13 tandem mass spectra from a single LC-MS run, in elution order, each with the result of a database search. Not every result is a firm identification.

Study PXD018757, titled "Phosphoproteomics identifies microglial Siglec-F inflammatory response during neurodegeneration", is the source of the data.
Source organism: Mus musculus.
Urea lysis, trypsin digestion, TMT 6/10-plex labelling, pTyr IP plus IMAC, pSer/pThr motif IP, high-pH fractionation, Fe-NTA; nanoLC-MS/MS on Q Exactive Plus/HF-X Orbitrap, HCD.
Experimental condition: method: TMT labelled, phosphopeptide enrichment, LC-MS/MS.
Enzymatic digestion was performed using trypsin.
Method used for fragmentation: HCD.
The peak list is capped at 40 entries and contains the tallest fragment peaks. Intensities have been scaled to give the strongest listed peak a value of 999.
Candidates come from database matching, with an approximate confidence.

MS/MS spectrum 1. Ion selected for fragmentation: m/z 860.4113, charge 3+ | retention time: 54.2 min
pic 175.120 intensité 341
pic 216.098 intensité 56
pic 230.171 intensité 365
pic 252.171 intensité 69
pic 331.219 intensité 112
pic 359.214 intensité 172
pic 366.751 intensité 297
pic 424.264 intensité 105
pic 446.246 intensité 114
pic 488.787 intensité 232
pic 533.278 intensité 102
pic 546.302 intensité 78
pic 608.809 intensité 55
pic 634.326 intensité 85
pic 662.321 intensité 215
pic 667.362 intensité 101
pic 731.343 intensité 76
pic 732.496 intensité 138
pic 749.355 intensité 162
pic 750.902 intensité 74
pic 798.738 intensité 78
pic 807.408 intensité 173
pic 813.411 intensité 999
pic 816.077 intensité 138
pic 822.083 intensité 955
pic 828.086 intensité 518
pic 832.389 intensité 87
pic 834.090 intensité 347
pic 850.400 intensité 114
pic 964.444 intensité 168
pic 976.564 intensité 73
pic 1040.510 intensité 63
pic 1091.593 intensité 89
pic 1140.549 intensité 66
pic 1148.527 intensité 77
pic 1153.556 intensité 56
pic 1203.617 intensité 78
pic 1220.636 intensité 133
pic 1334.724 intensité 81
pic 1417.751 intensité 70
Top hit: [+229.1629]-ESSESTNT[+79.9663]TIEDEDTK[+229.1629]VR
Match confidence: low
Alternative assignments: [+229.1629]-ESSESTNTT[+79.9663]IEDEDTK[+229.1629]VR, low
Peaks accounted for under the best match:
- 175.120: y1 +R
- 732.496: y4 +TK[+229.1629]V
- 366.751: y4^2+
- 424.264: y5^2+ +D
- 976.564: y6 +E
- 488.787: y6^2+
- 1091.593: y7 +D
- 546.302: y7^2+
- 1220.636: y8 +E
- 667.362: y9^2+ +I
- 359.214: b1 +[+229.1629]-E
- 446.246: b2 +S
- 533.278: b3 +S
- 662.321: b4 +E
- 749.355: b5 +S
- 850.400: b6 +T
- 964.444: b7 +N
- 1203.617: y8-NH3
- 1417.751: y10-NH3
- 731.343: b5-H2O
- 832.389: b6-H2O
- 1148.527: b9-H3PO4
- 331.219: a1
- 634.326: a4
- 216.098: int TN
- 230.171: cleaved tag

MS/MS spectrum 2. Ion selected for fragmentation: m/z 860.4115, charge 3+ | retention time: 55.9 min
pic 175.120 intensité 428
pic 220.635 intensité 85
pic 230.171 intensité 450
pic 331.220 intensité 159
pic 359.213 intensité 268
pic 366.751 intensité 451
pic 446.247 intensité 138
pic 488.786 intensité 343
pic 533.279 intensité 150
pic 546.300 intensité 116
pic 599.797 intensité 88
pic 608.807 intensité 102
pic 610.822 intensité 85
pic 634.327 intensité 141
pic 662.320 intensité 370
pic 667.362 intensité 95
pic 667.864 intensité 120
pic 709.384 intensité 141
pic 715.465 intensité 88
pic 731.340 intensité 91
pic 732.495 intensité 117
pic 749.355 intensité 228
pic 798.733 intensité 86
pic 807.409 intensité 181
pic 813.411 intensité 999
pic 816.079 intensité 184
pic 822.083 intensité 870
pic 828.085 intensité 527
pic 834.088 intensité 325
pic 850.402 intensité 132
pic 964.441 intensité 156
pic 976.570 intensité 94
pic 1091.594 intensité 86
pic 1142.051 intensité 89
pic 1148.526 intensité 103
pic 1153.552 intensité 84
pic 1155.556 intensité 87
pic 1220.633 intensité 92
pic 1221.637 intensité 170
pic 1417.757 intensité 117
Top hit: [+229.1629]-ESSESTNTT[+79.9663]IEDEDTK[+229.1629]VR
Match confidence: moderate
Alternative assignments: [+229.1629]-ESSESTNT[+79.9663]TIEDEDTK[+229.1629]VR, very low
Peaks accounted for under the best match:
- 175.120: y1 +R
- 732.495: y4 +TK[+229.1629]V
- 366.751: y4^2+
- 976.570: y6 +ED
- 488.786: y6^2+
- 1091.594: y7 +D
- 546.300: y7^2+
- 1220.633: y8 +E
- 610.822: y8^2+
- 667.362: y9^2+ +I
- 359.213: b1 +[+229.1629]-E
- 446.247: b2 +S
- 533.279: b3 +S
- 662.320: b4 +E
- 749.355: b5 +S
- 850.402: b6 +T
- 964.441: b7 +N
- 715.465: y4-NH3
- 731.340: b5-H2O
- 1148.526: b9-H3PO4
- 331.220: a1
- 634.327: a4
- 230.171: cleaved tag
- 667.864: y9^2+ iso1

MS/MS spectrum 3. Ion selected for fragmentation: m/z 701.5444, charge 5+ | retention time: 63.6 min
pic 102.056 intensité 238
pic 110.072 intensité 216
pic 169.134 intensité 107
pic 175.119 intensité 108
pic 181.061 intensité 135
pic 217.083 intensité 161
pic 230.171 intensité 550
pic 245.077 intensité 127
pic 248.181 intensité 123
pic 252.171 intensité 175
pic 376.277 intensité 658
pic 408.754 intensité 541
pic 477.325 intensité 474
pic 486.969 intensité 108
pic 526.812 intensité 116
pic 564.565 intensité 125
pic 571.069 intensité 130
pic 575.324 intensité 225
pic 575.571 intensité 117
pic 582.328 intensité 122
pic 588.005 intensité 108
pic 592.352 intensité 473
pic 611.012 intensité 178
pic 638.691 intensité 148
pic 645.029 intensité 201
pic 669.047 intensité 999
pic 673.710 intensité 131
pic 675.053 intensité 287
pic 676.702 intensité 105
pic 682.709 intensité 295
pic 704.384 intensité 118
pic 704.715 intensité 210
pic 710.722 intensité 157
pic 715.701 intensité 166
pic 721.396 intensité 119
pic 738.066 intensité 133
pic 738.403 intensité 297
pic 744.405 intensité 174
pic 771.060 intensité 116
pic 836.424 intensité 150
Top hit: [+229.1629]-K[+229.1629]NDGVK[+229.1629]ES[+79.9663]SES[+79.9663]TNTTIEDEDTK[+229.1629]
Match confidence: very low
Alternative assignments: [+229.1629]-K[+229.1629]NDGVK[+229.1629]ESS[+79.9663]ES[+79.9663]TNTTIEDEDTK[+229.1629], very low; [+229.1629]-K[+229.1629]NDGVK[+229.1629]ES[+79.9663]S[+79.9663]ESTNTTIEDEDTK[+229.1629], very low; [+229.1629]-K[+229.1629]NDGVK[+229.1629]ESSES[+79.9663]TNTT[+79.9663]IEDEDTK[+229.1629], very low
Peaks accounted for under the best match:
- 376.277: y1 +K[+229.1629]
- 477.325: y2 +T
- 592.352: y3 +D
- 721.396: y4 +E
- 836.424: y5 +D
- 408.754: b3^2+ +[+229.1629]-K[+229.1629]ND
- 486.969: b7^3+
- 575.324: y3-NH3
- 102.056: immonium E
- 230.171: cleaved tag

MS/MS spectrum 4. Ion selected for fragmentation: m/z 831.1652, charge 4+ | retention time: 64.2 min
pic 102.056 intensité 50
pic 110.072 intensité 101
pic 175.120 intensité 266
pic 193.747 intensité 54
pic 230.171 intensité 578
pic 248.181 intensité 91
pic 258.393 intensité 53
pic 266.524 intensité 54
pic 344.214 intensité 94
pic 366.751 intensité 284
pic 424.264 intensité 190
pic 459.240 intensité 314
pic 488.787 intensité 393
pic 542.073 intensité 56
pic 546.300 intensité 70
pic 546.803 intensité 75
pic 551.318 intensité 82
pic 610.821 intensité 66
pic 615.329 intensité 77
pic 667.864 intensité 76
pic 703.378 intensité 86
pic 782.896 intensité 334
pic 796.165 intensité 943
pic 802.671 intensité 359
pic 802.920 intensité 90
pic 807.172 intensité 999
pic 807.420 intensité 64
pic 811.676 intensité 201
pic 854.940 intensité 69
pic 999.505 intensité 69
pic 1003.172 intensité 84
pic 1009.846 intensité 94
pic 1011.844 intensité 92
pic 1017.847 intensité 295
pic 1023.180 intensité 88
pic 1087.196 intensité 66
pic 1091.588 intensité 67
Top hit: [+229.1629]-NDGVK[+229.1629]ESSES[+79.9663]TNTTIEDEDTK[+229.1629]VR
Match confidence: very low
Alternative assignments: [+229.1629]-NDGVK[+229.1629]ESS[+79.9663]ESTNTTIEDEDTK[+229.1629]VR, very low; [+229.1629]-NDGVK[+229.1629]ES[+79.9663]SESTNTTIEDEDTK[+229.1629]VR, very low; [+229.1629]-NDGVK[+229.1629]ESSESTNT[+79.9663]TIEDEDTK[+229.1629]VR, very low
Peaks accounted for under the best match:
- 175.120: y1 +R
- 366.751: y4^2+ +TK[+229.1629]V
- 424.264: y5^2+ +D
- 488.787: y6^2+ +E
- 1091.588: y7 +D
- 546.300: y7^2+
- 610.821: y8^2+ +E
- 344.214: b1 +[+229.1629]-N
- 459.240: b2 +D
- 615.329: b4 +GV
- 551.318: b6^2+ +K[+229.1629]E
- 102.056: immonium E
- 230.171: cleaved tag
- 546.803: y7^2+ iso1

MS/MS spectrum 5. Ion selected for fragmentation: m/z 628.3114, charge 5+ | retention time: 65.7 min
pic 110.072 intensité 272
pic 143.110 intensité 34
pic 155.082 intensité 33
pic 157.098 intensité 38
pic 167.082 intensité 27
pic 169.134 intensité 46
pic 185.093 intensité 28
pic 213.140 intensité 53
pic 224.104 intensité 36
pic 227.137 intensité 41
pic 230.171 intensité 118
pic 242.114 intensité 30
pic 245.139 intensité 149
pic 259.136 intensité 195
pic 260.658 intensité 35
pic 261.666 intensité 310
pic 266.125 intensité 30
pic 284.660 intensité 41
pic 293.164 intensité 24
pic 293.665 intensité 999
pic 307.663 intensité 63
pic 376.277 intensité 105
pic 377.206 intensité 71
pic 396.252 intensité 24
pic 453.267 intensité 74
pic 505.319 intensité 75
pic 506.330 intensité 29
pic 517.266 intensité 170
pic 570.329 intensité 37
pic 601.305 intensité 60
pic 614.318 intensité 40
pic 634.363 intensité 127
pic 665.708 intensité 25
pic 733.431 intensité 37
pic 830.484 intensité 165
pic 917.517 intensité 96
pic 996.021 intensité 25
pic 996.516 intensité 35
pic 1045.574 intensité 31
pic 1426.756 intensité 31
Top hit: [+229.1629]-M[+15.9949]AS[+79.9663]PPPSGPPSAAHTPFHQSPVEEK[+229.1629]
Match confidence: very high
Alternative assignments: none
Peaks accounted for:
- 376.277: y1 +K[+229.1629]
- 505.319: y2 +E
- 634.363: y3 +E
- 733.431: y4 +V
- 830.484: y5 +P
- 917.517: y6 +S
- 1045.574: y7 +Q
- 1426.756: y10 +PFH
- 996.021: y16^2+
- 377.206: b1 +[+229.1629]-M[+15.9949]
- 517.266: b3-H3PO4
- 614.318: b4-H3PO4
- 224.104: int PSG-H2O
- 242.114: int PSG
- 110.072: immonium H
- 230.171: cleaved tag
- 996.516: y16^2+ iso1

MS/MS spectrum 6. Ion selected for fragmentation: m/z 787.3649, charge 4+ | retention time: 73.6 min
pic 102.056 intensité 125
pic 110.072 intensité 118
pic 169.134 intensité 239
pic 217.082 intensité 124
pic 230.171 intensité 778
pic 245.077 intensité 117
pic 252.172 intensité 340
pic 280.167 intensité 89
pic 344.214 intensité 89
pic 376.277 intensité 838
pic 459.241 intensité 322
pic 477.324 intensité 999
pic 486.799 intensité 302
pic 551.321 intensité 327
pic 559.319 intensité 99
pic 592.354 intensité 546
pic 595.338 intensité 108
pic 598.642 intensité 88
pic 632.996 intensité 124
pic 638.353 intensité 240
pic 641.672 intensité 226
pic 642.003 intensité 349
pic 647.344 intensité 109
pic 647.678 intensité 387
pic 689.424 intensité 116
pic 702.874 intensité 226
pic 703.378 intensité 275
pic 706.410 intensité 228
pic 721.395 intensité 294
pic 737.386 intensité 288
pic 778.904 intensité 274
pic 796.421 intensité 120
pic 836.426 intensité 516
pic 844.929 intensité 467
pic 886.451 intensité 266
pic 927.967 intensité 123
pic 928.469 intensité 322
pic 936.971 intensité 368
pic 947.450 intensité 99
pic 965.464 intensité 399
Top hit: [+229.1629]-NDGVK[+229.1629]ESSES[+79.9663]TNT[+79.9663]TIEDEDTK[+229.1629]
Match confidence: low
Alternative assignments: [+229.1629]-NDGVK[+229.1629]ESSES[+79.9663]TNTT[+79.9663]IEDEDTK[+229.1629], low; [+229.1629]-NDGVK[+229.1629]ESSES[+79.9663]T[+79.9663]NTTIEDEDTK[+229.1629], very low
Peaks accounted for under the best match:
- 376.277: y1 +K[+229.1629]
- 477.324: y2 +T
- 592.354: y3 +D
- 721.395: y4 +E
- 836.426: y5 +D
- 965.464: y6 +E
- 344.214: b1 +[+229.1629]-N
- 459.241: b2 +D
- 486.799: b5^2+ +GVK[+229.1629]
- 551.321: b6^2+ +E
- 638.353: b8^2+ +SS
- 702.874: b9^2+ +E
- 703.378: y4-H2O
- 947.450: y6-H2O
- 737.386: b10-H3PO4^2+
- 844.929: b12-H3PO4^2+
- 217.082: int ES
- 245.077: int ED
- 102.056: immonium E
- 230.171: cleaved tag

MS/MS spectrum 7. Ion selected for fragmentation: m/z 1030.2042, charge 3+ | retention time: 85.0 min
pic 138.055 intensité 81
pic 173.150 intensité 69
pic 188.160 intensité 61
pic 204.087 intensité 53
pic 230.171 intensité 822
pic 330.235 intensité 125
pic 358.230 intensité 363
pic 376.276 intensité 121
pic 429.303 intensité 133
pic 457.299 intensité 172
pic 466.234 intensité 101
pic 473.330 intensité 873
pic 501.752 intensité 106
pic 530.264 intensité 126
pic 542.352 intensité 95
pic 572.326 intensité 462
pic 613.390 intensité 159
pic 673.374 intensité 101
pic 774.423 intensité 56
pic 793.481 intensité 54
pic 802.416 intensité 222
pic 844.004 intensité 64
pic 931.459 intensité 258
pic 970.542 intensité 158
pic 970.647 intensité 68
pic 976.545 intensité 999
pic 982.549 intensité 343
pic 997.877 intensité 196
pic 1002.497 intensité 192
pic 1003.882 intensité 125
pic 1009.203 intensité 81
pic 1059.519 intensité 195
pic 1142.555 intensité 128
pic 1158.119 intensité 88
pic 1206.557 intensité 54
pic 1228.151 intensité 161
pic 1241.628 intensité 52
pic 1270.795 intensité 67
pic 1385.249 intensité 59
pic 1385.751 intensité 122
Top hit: [+229.1629]-QVDTEEAGM[+15.9949]VTAATASNVK[+229.1629]AS[+79.9663]PK[+229.1629]
Match confidence: very high
Alternative assignments: none
Peaks accounted for:
- 376.276: y1 +K[+229.1629]
- 473.330: y2 +P
- 358.230: b1 +[+229.1629]-Q
- 457.299: b2 +V
- 572.326: b3 +D
- 673.374: b4 +T
- 802.416: b5 +E
- 931.459: b6 +E
- 1002.497: b7 +A
- 1059.519: b8 +G
- 1206.557: b9 +M[+15.9949]
- 542.352: y3-H3PO4
- 613.390: y4-H3PO4
- 970.647: y5-H3PO4
- 1270.795: y8-H3PO4
- 1142.555: b9-CH4SO
- 1241.628: b10-CH4SO
- 330.235: a1
- 429.303: a2
- 774.423: a5
- 230.171: cleaved tag

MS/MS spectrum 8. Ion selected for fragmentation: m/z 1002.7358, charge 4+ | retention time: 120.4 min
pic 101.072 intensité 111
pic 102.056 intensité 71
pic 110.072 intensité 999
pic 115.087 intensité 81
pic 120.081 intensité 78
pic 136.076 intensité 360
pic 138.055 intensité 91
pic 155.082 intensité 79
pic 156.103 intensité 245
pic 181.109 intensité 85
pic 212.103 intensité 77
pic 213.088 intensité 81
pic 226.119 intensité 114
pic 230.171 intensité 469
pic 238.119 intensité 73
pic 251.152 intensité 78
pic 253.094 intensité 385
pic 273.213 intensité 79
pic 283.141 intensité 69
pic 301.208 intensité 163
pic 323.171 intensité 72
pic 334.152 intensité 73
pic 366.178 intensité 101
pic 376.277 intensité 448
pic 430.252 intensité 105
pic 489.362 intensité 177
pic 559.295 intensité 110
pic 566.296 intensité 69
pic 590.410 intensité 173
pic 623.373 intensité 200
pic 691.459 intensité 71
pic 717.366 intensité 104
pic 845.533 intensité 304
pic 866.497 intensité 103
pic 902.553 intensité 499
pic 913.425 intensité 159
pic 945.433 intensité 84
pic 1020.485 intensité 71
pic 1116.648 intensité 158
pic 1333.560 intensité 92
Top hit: [+229.1629]-AEETGM[+15.9949]SSEDDGLPRS[+79.9663]PPEMSLLHDVGPGTTIK[+229.1629]
Match confidence: low
Alternative assignments: [+229.1629]-AEETGM[+15.9949]S[+79.9663]SEDDGLPRSPPEMSLLHDVGPGTTIK[+229.1629], very low; [+229.1629]-AEETGM[+15.9949]SS[+79.9663]EDDGLPRSPPEMSLLHDVGPGTTIK[+229.1629], very low; [+229.1629]-AEETGMSSEDDGLPRS[+79.9663]PPEM[+15.9949]SLLHDVGPGTTIK[+229.1629], very low
Peaks accounted for under the best match:
- 376.277: y1 +K[+229.1629]
- 489.362: y2 +I
- 590.410: y3 +T
- 691.459: y4 +T
- 845.533: y6 +PG
- 902.553: y7 +G
- 1116.648: y9 +DV
- 301.208: b1 +[+229.1629]-A
- 430.252: b2 +E
- 559.295: b3 +E
- 717.366: b5 +TG
- 1333.560: b11-CH4SO
- 945.433: b16-H3PO4^2+
- 273.213: a1
- 155.082: int GP
- 212.103: int GPG
- 251.152: int LH
- 253.094: int HD
- 366.178: int LHD
- 102.056: immonium E
- 110.072: immonium H
- 230.171: cleaved tag

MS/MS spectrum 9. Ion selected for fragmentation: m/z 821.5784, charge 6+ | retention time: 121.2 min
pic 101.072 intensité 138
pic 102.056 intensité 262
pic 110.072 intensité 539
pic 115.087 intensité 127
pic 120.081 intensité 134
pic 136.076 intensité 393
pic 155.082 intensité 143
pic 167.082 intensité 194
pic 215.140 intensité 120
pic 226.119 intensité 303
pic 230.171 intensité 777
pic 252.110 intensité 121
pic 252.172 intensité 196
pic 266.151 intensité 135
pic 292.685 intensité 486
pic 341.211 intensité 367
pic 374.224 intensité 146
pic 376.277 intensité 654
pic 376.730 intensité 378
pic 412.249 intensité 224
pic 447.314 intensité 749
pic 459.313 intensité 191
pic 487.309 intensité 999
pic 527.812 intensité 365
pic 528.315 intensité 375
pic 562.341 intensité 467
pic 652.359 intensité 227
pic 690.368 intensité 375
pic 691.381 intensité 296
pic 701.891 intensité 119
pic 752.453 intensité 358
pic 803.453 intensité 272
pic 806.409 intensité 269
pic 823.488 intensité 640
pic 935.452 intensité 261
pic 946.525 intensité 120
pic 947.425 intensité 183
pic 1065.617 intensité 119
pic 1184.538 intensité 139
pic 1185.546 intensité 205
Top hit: unassigned

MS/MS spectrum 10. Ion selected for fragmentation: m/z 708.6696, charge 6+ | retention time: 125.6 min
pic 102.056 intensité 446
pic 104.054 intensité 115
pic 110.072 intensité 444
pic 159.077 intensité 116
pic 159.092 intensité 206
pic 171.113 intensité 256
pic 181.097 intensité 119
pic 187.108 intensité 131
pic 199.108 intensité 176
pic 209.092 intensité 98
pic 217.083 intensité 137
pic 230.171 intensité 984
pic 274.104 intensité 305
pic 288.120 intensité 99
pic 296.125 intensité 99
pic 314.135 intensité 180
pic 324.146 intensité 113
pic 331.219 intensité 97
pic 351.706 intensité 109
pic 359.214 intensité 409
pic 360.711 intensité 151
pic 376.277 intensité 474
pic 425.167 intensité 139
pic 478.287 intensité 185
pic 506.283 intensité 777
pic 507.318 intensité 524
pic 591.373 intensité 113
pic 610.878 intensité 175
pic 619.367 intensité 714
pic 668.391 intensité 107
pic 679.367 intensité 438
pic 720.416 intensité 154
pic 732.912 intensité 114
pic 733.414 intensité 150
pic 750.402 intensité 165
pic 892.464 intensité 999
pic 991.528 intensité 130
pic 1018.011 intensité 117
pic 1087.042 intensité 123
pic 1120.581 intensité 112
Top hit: [+229.1629]-EFITGDVEPTDAESAWHS[+79.9663]ENEEEDK[+229.1629]LAGDMK[+229.1629]
Match confidence: moderate
Alternative assignments: [+229.1629]-EFITGDVEPTDAES[+79.9663]AWHSENEEEDK[+229.1629]LAGDMK[+229.1629], very low; [+229.1629]-EFITGDVEPT[+79.9663]DAESAWHSENEEEDK[+229.1629]LAGDMK[+229.1629], very low
Peaks accounted for under the best match:
- 376.277: y1 +K[+229.1629]
- 507.318: y2 +M
- 679.367: y4 +GD
- 750.402: y5 +A
- 610.878: y7^2+ +K[+229.1629]L
- 668.391: y8^2+ +D
- 732.912: y9^2+ +E
- 359.214: b1 +[+229.1629]-E
- 506.283: b2 +F
- 619.367: b3 +I
- 720.416: b4 +T
- 892.464: b6 +GD
- 991.528: b7 +V
- 1120.581: b8 +E
- 1018.011: y14-H3PO4^2+
- 331.219: a1
- 478.287: a2
- 591.373: a3
- 159.077: int TG
- 171.113: int PT-CO
- 181.097: int PT-H2O
- 199.108: int PT
- 217.083: int TD
- 274.104: int TGD
- 288.120: int TDA
- 296.125: int PTD-H2O
- 314.135: int PTD
- 324.146: int WH
- 102.056: immonium E
- 104.054: immonium M
- 110.072: immonium H
- 159.092: immonium W
- 230.171: cleaved tag
- 733.414: y9^2+ iso1

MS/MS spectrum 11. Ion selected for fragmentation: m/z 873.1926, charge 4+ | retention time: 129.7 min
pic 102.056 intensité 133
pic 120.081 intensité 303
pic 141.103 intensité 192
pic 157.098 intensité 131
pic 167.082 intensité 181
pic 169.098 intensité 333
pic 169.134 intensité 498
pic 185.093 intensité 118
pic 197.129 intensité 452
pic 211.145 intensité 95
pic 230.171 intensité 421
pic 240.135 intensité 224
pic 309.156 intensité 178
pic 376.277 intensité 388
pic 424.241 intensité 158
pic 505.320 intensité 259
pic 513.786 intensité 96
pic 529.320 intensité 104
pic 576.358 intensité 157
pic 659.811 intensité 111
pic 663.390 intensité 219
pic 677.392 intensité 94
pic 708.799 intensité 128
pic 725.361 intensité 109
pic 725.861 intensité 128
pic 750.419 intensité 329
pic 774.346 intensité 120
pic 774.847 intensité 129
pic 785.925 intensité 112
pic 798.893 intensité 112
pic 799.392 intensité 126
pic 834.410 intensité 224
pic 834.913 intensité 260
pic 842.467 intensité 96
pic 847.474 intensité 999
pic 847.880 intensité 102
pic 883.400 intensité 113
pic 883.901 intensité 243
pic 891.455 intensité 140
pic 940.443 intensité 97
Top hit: [+229.1629]-RRGSGS[+79.9663]VDET[+79.9663]LFALPAASEPVIPSSAEK[+229.1629]
Match confidence: low
Alternative assignments: [+229.1629]-RRGS[+79.9663]GSVDET[+79.9663]LFALPAASEPVIPSSAEK[+229.1629], very low
Peaks accounted for under the best match:
- 376.277: y1 +K[+229.1629]
- 505.320: y2 +E
- 576.358: y3 +A
- 663.390: y4 +S
- 750.419: y5 +S
- 847.474: y6 +P
- 424.241: y6^2+
- 774.346: b11^2+
- 847.880: b12^2+ +F
- 883.400: b13^2+ +A
- 513.786: b8-H3PO4^2+
- 708.799: b10-H2O^2+
- 725.361: b11-H3PO4^2+
- 798.893: b12-H3PO4^2+
- 834.410: b13-H3PO4^2+
- 141.103: int PA-CO
- 157.098: int PS-CO
- 167.082: int PS-H2O
- 169.098: int PA
- 169.134: int PV-CO
- 185.093: int PS
- 197.129: int PV
- 211.145: int LP
- 240.135: int PAA
- 102.056: immonium E
- 120.081: immonium F
- 230.171: cleaved tag
- 725.861: b11-H3PO4^2+ iso1
- 774.847: b11^2+ iso1
- 799.392: b12-H3PO4^2+ iso1
- 834.913: b13-H3PO4^2+ iso1

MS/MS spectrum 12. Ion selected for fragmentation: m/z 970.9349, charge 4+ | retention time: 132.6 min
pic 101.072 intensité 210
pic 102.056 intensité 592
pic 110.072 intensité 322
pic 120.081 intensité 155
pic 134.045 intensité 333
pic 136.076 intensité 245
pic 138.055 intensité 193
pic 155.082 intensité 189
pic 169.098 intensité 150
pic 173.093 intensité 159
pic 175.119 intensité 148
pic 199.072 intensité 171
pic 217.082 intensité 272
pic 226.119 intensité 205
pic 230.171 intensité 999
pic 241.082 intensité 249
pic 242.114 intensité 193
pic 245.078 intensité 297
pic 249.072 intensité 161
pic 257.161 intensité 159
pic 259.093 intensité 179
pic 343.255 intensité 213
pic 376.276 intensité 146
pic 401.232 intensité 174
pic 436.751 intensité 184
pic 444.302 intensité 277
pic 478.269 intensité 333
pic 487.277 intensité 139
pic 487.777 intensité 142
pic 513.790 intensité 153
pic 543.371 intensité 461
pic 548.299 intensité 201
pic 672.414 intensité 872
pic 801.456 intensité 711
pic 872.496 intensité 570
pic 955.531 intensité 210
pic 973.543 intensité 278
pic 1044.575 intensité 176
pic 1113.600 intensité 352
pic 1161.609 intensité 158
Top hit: [+229.1629]-LTVEEATAS[+79.9663]VSEGGGLQGISMK[+229.1629]DSDEEDEEDD
Match confidence: low
Alternative assignments: [+229.1629]-LTVEEATASVSEGGGLQGIS[+79.9663]MK[+229.1629]DSDEEDEEDD, very low; [+229.1629]-LTVEEATASVSEGGGLQGISMK[+229.1629]DS[+79.9663]DEEDEEDD, very low; [+229.1629]-LTVEEATASVS[+79.9663]EGGGLQGISMK[+229.1629]DSDEEDEEDD, very low
Peaks accounted for under the best match:
- 134.045: y1 +D
- 249.072: y2 +D
- 343.255: b1 +[+229.1629]-L
- 444.302: b2 +T
- 543.371: b3 +V
- 672.414: b4 +E
- 801.456: b5 +E
- 872.496: b6 +A
- 973.543: b7 +T
- 1044.575: b8 +A
- 955.531: b7-H2O
- 1113.600: b9-H3PO4
- 155.082: int AT-H2O
- 173.093: int AT
- 199.072: int SE-H2O
- 217.082: int SE
- 241.082: int EE-H2O
- 245.078: int DE
- 259.093: int EE
- 101.072: immonium Q
- 102.056: immonium E
- 230.171: cleaved tag

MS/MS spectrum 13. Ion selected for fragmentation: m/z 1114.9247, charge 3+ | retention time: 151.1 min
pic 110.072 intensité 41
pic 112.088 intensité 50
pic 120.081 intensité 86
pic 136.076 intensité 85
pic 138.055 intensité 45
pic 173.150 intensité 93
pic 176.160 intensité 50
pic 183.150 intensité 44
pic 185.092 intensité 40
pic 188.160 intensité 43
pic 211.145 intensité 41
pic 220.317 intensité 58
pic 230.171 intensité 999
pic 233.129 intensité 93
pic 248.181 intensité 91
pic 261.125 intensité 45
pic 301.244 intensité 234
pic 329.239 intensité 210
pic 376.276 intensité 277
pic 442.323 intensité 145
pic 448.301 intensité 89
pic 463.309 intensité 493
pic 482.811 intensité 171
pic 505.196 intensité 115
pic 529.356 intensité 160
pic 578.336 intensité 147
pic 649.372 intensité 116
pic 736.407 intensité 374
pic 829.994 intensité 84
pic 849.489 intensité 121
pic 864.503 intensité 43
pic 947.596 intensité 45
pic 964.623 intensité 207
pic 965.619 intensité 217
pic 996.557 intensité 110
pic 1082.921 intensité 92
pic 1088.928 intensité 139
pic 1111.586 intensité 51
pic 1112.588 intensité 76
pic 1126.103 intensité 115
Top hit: [+229.1629]-VLSPLRS[+79.9663]PPLLGSESPYEDFLSADSK[+229.1629]
Match confidence: high
Alternative assignments: none
Peaks accounted for:
- 376.276: y1 +K[+229.1629]
- 463.309: y2 +S
- 578.336: y3 +D
- 649.372: y4 +A
- 736.407: y5 +S
- 849.489: y6 +L
- 996.557: y7 +F
- 1111.586: y8 +D
- 329.239: b1 +[+229.1629]-V
- 442.323: b2 +L
- 529.356: b3 +S
- 448.301: b6^2+ +PLR
- 964.623: b7-H3PO4
- 482.811: b7-H3PO4^2+
- 301.244: a1
- 183.150: int PL-CO
- 185.092: int SP
- 211.145: int PL
- 233.129: int PY-CO
- 261.125: int PY
- 505.196: int PYED
- 112.088: immonium R-NH3
- 120.081: immonium F
- 136.076: immonium Y
- 230.171: cleaved tag
- 965.619: b7-H3PO4 iso1